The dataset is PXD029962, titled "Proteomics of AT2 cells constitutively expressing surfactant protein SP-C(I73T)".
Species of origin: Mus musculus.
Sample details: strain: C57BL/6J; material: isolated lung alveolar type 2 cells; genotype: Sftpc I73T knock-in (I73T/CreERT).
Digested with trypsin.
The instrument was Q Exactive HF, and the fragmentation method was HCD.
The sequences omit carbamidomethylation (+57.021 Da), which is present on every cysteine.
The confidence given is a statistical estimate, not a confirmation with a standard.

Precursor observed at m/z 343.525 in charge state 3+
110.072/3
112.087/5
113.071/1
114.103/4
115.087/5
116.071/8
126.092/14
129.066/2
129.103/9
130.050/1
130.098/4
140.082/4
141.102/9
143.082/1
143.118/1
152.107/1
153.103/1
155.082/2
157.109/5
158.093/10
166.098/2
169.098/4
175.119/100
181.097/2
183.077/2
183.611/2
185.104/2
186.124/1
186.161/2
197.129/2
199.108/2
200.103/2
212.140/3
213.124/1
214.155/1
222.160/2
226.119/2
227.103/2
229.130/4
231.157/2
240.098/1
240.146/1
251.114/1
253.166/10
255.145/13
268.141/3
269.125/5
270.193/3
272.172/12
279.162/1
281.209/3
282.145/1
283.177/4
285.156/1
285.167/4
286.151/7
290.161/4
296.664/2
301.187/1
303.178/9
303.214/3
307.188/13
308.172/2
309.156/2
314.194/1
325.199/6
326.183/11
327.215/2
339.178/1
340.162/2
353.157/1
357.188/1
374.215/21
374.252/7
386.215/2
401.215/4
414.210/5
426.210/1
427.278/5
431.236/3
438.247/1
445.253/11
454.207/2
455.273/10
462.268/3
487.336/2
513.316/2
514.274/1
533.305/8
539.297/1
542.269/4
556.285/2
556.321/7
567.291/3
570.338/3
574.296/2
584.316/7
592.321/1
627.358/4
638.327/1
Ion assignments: 112.087 = imm. R-NH3 | 115.087 = int. AA-CO | 143.082 = int. AA | 157.109 = y1-H2O | 158.093 = y1-NH3 | 175.119 = y1 | 200.103 = int. AQ | 253.166 = b2-NH3 | 270.193 = b2 | 285.167 = y2-H2O | 286.151 = y2-NH3 | 303.178 = y2 | 327.215 = b3 | 357.188 = y3-NH3 | 374.215 = y3 | 427.278 = a4 | 438.247 = b4-NH3 | 445.253 = y4 | 455.273 = b4 | 556.285 = y5-H2O | 556.321 = a5 | 567.291 = b5-NH3 | 574.296 = y5 | 584.316 = b5 | 638.327 = b6-NH3
Proposed peptide: LRGQEAAQR
Reliability: 0.99
Modified residues: none; Share of listed intensity explained: 49%; Backbone bonds with an ion: 7 of 8; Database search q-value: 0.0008; From protein: Nuclear mitotic apparatus protein 1 (Numa1, E9Q7G0); Protein positions: 1056-1064; Precursor neutral mass: 1027.553 Da; Stretches of unproven order: L1-R2